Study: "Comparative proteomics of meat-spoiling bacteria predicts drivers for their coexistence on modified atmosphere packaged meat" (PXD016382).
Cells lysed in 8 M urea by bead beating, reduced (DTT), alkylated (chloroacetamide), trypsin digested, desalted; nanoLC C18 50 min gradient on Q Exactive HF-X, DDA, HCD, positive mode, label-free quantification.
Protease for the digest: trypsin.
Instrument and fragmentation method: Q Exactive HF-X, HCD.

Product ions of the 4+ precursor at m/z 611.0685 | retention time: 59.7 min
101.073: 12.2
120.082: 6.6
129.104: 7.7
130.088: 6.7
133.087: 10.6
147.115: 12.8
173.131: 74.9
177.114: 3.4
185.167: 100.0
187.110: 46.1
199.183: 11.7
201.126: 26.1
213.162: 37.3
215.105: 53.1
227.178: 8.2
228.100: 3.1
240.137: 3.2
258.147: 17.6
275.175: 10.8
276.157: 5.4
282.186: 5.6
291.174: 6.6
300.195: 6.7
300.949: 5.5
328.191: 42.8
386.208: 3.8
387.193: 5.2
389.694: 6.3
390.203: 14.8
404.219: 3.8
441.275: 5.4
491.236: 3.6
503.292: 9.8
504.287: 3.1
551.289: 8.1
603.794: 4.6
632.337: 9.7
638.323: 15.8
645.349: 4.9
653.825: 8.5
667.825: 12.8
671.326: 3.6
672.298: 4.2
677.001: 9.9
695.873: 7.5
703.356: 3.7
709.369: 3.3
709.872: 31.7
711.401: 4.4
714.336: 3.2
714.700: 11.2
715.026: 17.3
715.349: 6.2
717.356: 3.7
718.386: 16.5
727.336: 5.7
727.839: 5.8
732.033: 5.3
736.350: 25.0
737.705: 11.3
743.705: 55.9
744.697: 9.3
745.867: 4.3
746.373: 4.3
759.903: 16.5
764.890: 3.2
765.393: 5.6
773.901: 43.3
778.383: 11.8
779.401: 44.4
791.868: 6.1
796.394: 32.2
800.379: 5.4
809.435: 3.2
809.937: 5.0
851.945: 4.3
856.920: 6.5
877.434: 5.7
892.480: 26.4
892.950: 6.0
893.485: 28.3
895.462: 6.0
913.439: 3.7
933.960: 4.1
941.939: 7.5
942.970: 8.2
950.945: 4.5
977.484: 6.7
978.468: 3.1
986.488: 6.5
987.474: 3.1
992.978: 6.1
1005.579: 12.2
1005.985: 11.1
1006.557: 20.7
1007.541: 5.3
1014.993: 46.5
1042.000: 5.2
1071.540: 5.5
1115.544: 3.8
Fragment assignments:
  147.115 y1 +K
  276.157 y2 +E
  404.219 y3 +Q
  551.289 y4 +F
  638.323 y5 +S
  796.394 y7 +GT
  895.462 y8 +V
  736.350 y13 2+
  800.379 y14 2+ +Q
  856.920 y15 2+ +L
  942.970 y17 2+ +TA
  986.488 y18 2+ +S
  1014.993 y19 2+ +G
  1071.540 y20 2+ +L
  213.162 b2 +VL
  300.195 b3 +S
  129.104 y1-H2O
  130.088 y1-NH3
  258.147 y2-H2O
  386.208 y3-H2O
  387.193 y3-NH3
  778.383 y7-H2O
  389.694 y7-H2O 2+
  727.839 y13-NH3 2+
  791.868 y14-NH3 2+
  933.960 y17-H2O 2+
  977.484 y18-H2O 2+
  1005.985 y19-H2O 2+
  282.186 b3-H2O
  185.167 a2
  101.073 Q immonium
  120.082 F immonium
Likeliest peptide: VLSLGSTALQPLAEQVGTSFQEK + a calcium ion in place of two protons (+37.947 Da) (site open) (confidence 90%)